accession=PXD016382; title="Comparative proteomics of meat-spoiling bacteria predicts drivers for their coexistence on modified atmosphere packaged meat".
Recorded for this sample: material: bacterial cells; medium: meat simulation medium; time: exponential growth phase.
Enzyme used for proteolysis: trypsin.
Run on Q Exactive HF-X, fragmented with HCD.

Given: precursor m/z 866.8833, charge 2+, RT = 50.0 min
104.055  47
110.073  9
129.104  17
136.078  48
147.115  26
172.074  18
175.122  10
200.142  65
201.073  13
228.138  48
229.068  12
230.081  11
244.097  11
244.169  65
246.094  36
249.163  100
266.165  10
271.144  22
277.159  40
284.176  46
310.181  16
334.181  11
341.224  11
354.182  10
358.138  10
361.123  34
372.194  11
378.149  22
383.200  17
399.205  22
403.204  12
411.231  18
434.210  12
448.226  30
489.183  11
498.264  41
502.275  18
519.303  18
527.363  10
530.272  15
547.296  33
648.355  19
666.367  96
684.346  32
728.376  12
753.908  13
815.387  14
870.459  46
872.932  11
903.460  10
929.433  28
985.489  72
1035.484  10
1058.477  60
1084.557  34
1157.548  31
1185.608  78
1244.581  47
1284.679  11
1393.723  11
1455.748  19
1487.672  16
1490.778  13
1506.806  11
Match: MNDQSVENMWSTYK (confidence 0.99)
Modifications: none; Chemical formula: C73H109N19O26S2; Theoretical neutral mass: 1731.7233 Da; Intensity explained: 31%; Bond coverage: 12 of 13; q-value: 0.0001; Residues whose order the peaks leave open: M1-N2
Assignments: 1058.477 y(8), 136.078 immonium Y, 104.055 immonium M, 1244.581 y(10), 498.264 y(4), 246.094 b(2), 361.123 b(3), 684.346 y(5), 1157.548 y(9), 929.433 y(7), 147.115 y(1), 411.231 y(3), 129.104 y(1)-H2O, 310.181 y(2), 1487.672 y(12), 815.387 y(6), 229.068 b(2)-NH3, 489.183 b(4)